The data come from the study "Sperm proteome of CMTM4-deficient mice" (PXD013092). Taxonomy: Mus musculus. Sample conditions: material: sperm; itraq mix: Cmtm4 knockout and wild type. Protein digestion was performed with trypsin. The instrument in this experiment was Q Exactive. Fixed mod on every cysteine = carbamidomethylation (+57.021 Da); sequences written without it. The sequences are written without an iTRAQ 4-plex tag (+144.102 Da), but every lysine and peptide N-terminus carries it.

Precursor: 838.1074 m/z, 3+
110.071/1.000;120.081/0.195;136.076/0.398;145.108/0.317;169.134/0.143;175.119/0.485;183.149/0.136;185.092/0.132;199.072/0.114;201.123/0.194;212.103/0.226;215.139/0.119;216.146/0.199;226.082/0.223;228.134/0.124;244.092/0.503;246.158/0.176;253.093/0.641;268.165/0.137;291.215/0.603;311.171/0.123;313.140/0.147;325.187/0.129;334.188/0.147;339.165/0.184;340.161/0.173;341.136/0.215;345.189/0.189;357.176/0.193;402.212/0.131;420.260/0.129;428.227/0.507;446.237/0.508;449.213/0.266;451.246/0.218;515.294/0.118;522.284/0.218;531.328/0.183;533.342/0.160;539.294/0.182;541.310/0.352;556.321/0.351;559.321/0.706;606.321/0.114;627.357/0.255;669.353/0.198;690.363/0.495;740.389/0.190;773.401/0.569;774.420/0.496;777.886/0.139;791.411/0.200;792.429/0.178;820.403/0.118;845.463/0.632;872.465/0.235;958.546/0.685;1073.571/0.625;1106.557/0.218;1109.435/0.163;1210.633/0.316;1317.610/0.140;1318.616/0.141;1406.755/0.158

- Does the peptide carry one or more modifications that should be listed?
  No, there is none to report.

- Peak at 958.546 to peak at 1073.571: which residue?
  The two peaks differ by 115.025; this matches aspartate (D), residue mass 115.027.

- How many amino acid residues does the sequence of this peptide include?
  It has 22 residues.

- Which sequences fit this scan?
  AETLMTVTDPVHDIAFAPNLGR
Chance of being right: 99%
Also possible: none found

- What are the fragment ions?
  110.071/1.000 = imm. H;120.081/0.195 = imm. F;136.076/0.398 = unknown;145.108/0.317 = intact tag;169.134/0.143 = unknown;175.119/0.485 = y1+;183.149/0.136 = unknown;185.092/0.132 = unknown;199.072/0.114 = unknown;201.123/0.194 = int(TV);212.103/0.226 = int(PN);215.139/0.119 = int(TL);216.146/0.199 = b1+;226.082/0.223 = unknown;228.134/0.124 = int(NL);244.092/0.503 = unknown;246.158/0.176 = unknown;253.093/0.641 = int(HD);268.165/0.137 = unknown;291.215/0.603 = unknown;311.171/0.123 = unknown;313.140/0.147 = unknown;325.187/0.129 = int(PNL);334.188/0.147 = int(PVH);339.165/0.184 = unknown;340.161/0.173 = unknown;341.136/0.215 = unknown;345.189/0.189 = b2+;357.176/0.193 = unknown;402.212/0.131 = unknown;420.260/0.129 = unknown;428.227/0.507 = b3-H2O+;446.237/0.508 = b3+;449.213/0.266 = int(DPVH);451.246/0.218 = unknown;515.294/0.118 = unknown;522.284/0.218 = unknown;531.328/0.183 = a4+;533.342/0.160 = unknown;539.294/0.182 = y5-NH3+;541.310/0.352 = b4-H2O+;556.321/0.351 = y5+;559.321/0.706 = b4+;606.321/0.114 = unknown;627.357/0.255 = y6+;669.353/0.198 = unknown;690.363/0.495 = b5+;740.389/0.190 = unknown;773.401/0.569 = b6-H2O+;774.420/0.496 = y7+;777.886/0.139 = b13++;791.411/0.200 = b6+;792.429/0.178 = unknown;820.403/0.118 = unknown;845.463/0.632 = y8+;872.465/0.235 = b7-H2O+;958.546/0.685 = y9+;1073.571/0.625 = y10+;1106.557/0.218 = b9+;1109.435/0.163 = unknown;1210.633/0.316 = y11+;1317.610/0.140 = unknown;1318.616/0.141 = unknown;1406.755/0.158 = y13+